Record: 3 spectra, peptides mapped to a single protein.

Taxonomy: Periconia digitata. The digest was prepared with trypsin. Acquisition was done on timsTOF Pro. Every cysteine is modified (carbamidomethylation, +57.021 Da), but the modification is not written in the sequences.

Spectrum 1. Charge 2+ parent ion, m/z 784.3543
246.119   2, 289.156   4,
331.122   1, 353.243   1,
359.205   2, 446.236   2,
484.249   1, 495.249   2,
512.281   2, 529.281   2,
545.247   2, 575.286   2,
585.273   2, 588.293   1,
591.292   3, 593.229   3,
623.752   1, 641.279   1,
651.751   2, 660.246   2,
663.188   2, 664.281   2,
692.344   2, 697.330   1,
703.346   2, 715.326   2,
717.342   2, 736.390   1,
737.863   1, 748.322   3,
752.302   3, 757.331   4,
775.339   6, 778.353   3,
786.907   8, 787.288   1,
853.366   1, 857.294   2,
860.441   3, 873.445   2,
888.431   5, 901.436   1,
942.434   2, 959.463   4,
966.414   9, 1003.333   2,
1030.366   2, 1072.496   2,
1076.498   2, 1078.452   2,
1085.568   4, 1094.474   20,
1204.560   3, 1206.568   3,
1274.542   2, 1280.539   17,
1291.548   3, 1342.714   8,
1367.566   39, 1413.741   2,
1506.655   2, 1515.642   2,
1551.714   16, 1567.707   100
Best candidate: SISWQNCTLESDK [0.99]
What each peak is: 1367.57 -> y11 | 1094.47 -> y9 | 1280.54 -> y10 | 966.41 -> y8 | 775.34 -> prec-H2O 2+ | 591.29 -> y5 | 692.34 -> y6 | 1072.50 -> b9-H2O | 585.27 -> b5-NH3

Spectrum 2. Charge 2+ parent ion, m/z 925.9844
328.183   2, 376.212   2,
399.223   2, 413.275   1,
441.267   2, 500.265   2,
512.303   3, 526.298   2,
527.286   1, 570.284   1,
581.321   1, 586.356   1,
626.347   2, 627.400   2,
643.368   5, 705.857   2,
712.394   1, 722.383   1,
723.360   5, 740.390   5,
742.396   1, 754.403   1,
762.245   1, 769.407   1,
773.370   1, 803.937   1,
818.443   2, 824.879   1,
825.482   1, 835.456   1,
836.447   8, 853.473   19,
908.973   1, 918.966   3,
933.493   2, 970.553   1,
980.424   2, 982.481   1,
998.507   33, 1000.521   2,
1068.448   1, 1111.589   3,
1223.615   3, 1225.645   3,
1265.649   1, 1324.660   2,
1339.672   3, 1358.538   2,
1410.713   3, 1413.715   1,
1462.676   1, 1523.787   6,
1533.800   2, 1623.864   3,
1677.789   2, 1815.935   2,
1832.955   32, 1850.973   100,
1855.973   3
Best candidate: LDVLANNLPEEGPLQTK [0.99]
What each peak is: 1850.97 -> prec | 998.51 -> y9 | 853.47 -> b8 | 836.45 -> b8-NH3 | 1523.79 -> y14 | 740.39 -> b7 | 643.37 -> y6 | 723.36 -> b7-NH3 | 512.30 -> b5 | 1339.67 -> y12 | 1111.59 -> y10 | 1225.65 -> y11 | 1410.71 -> y13 | 441.27 -> b4 | 626.35 -> b6 | 399.22 -> int DVLA | 705.86 -> y13 2+ | 376.21 -> y3 | 933.49 -> b9-NH3 | 328.18 -> b3 | 754.40 -> y7-H2O | 722.38 -> b7-H2O | 586.36 -> y5 | 712.39 -> a7 | 413.28 -> a4 | 835.46 -> b8-H2O

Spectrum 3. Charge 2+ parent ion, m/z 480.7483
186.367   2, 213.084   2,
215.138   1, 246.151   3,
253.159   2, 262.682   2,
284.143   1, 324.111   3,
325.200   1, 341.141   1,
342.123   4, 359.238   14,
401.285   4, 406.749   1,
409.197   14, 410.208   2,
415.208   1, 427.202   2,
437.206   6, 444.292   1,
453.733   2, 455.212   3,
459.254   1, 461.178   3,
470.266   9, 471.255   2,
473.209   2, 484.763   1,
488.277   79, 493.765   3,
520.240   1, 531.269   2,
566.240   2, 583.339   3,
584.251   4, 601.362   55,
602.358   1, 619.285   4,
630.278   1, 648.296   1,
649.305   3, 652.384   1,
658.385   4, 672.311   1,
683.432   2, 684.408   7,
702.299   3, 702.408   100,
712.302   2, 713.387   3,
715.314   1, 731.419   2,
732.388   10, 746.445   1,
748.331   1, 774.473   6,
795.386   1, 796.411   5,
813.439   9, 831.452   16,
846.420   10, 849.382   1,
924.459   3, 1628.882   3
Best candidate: EETLELAR [0.99]
What each peak is: 702.41 -> y6 | 488.28 -> y4 | 601.36 -> y5 | 831.45 -> y7 | 359.24 -> y3 | 470.27 -> y4-H2O | 813.44 -> y7-H2O | 584.25 -> b5-H2O | 342.12 -> b3-H2O | 455.21 -> b4-H2O | 246.15 -> y2 | 471.26 -> y4-NH3 | 215.14 -> int TL

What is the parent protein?
Clathrin heavy chain (PDIGIT_LOCUS14676, A0A9W4XRF2).